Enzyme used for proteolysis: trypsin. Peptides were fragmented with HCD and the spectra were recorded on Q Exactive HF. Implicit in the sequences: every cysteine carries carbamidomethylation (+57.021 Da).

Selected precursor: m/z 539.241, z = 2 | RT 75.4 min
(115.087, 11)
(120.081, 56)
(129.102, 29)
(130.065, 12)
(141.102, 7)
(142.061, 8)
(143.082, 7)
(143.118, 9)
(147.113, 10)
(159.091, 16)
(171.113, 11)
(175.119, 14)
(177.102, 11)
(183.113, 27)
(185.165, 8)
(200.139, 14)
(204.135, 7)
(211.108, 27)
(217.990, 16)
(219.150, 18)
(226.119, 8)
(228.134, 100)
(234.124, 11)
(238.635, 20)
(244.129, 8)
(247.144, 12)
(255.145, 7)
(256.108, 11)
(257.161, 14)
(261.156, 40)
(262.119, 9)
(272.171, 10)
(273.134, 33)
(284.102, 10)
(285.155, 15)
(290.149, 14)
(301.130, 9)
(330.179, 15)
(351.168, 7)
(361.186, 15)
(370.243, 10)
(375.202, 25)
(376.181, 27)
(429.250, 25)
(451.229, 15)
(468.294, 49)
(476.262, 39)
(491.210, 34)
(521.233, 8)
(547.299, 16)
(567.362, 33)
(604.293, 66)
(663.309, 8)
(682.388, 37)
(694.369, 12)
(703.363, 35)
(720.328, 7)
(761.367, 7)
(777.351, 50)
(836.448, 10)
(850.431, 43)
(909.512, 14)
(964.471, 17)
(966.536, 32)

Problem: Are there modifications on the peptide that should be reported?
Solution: No modification to report.

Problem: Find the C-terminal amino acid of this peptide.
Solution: The residue is arginine (R).

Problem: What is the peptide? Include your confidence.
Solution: {"NWGGPDFER": "near certain"}

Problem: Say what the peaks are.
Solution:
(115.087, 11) [unassigned]
(120.081, 56) [imm. F]
(129.102, 29) [unassigned]
(130.065, 12) [unassigned]
(141.102, 7) [unassigned]
(142.061, 8) [unassigned]
(143.082, 7) [unassigned]
(143.118, 9) [unassigned]
(147.113, 10) [unassigned]
(159.091, 16) [imm. W]
(171.113, 11) [unassigned]
(175.119, 14) [y1+]
(177.102, 11) [unassigned]
(183.113, 27) [unassigned]
(185.165, 8) [unassigned]
(200.139, 14) [unassigned]
(204.135, 7) [unassigned]
(211.108, 27) [unassigned]
(217.990, 16) [unassigned]
(219.150, 18) [unassigned]
(226.119, 8) [unassigned]
(228.134, 100) [unassigned]
(234.124, 11) [unassigned]
(238.635, 20) [unassigned]
(244.129, 8) [unassigned]
(247.144, 12) [unassigned]
(255.145, 7) [unassigned]
(256.108, 11) [unassigned]
(257.161, 14) [unassigned]
(261.156, 40) [unassigned]
(262.119, 9) [unassigned]
(272.171, 10) [unassigned]
(273.134, 33) [a2+]
(284.102, 10) [b2-NH3+]
(285.155, 15) [unassigned]
(290.149, 14) [unassigned]
(301.130, 9) [b2+]
(330.179, 15) [unassigned]
(351.168, 7) [unassigned]
(361.186, 15) [unassigned]
(370.243, 10) [unassigned]
(375.202, 25) [unassigned]
(376.181, 27) [unassigned]
(429.250, 25) [unassigned]
(451.229, 15) [y3+]
(468.294, 49) [unassigned]
(476.262, 39) [unassigned]
(491.210, 34) [unassigned]
(521.233, 8) [unassigned]
(547.299, 16) [unassigned]
(567.362, 33) [unassigned]
(604.293, 66) [unassigned]
(663.309, 8) [y5+]
(682.388, 37) [unassigned]
(694.369, 12) [unassigned]
(703.363, 35) [unassigned]
(720.328, 7) [y6+]
(761.367, 7) [unassigned]
(777.351, 50) [y7+]
(836.448, 10) [unassigned]
(850.431, 43) [unassigned]
(909.512, 14) [unassigned]
(964.471, 17) [unassigned]
(966.536, 32) [unassigned]